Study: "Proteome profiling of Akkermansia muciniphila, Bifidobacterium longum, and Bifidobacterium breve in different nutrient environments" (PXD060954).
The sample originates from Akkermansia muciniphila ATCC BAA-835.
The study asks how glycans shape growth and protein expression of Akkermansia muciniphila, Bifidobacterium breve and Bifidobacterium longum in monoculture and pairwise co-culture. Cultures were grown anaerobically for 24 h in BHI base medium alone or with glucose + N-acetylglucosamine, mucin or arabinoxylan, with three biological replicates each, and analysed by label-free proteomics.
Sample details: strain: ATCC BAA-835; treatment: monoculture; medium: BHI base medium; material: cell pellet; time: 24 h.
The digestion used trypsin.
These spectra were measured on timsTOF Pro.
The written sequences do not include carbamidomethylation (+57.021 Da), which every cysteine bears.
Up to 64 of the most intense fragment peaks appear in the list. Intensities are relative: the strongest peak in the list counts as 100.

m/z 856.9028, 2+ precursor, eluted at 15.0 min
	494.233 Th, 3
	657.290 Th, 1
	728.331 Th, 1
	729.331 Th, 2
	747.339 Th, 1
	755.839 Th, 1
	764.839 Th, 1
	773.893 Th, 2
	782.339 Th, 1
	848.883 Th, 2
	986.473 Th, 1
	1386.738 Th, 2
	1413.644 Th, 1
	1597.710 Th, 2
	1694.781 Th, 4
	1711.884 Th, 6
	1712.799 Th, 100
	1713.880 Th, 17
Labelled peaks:
y(12)	1413.644
y(13)^2 +D	764.839
b(5)	494.233
b(6) +Y	657.290
b(7) +A	728.331
y(6)-17	782.339
y(13)-18^2	755.839
p	1712.799
Best match: LADGHYASVTGFW(diox)TR (0.35)